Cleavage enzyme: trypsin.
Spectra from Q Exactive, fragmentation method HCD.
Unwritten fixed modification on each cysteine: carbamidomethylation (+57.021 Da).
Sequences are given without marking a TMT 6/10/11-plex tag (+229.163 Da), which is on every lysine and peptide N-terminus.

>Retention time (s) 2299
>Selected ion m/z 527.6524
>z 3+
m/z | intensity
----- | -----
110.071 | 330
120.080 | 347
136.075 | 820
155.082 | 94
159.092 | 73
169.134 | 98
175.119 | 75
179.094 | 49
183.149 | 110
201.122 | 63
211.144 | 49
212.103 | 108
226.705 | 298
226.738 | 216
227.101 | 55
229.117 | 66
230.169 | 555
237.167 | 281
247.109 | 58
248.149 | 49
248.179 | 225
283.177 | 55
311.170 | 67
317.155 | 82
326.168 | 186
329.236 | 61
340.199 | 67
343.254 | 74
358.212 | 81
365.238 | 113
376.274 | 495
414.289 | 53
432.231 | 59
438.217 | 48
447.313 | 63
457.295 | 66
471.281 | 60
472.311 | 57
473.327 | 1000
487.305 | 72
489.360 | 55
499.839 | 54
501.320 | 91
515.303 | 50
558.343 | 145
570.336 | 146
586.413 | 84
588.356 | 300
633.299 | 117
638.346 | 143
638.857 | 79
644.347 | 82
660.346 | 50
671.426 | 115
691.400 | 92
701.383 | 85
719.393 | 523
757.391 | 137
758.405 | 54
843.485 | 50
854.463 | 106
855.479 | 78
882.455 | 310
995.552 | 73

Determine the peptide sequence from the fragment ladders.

A neutral mass of 1579.935 Da follows from the precursor at m/z 527.6524 with charge 3+.

We read the y series from the C-terminus, starting from water plus a proton (19.018):
y1 376.274: +357.256 = K(+229.16)
y2 473.327: +97.053 = P
y3 586.413: +113.086 = L/I
Taking the last y ion from MH+ leaves 994.53 = an unresolved gap

b ions: N-terminus first, starting mass one proton (1.007):
b(n) 501.320: +500.313 = an unresolved gap
b(n) 588.356: +87.036 = S
b(n) 719.393: +131.037 = M
b(n) 882.455: +163.062 = Y

From b 882.455, y 586.413 and the neutral mass: 113.08 = L/I

Result: <gap 500.313>SMYLLPK, incomplete where a mass is shown. L stands for leucine or isoleucine, which have the same mass.

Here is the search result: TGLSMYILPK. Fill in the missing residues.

Gap 500.313 -> [+229.1629]-TGL (500.316)
The peptide's calculated mass is 1579.941 Da.

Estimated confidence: 99%
Fragment ions: imm. Y = 136.075, int(LP-CO) = 183.149, int(LS) = 201.122, int(LP) = 211.144, cleaved tag = 230.169, y2++ = 237.167, y1 = 376.274, y2 = 473.327, b3 = 501.320, y3 = 586.413, b4 = 588.356, a5 = 691.400, b5-H2O = 701.383, b5 = 719.393, a6 = 854.463, a6 iso1 = 855.479, b6 = 882.455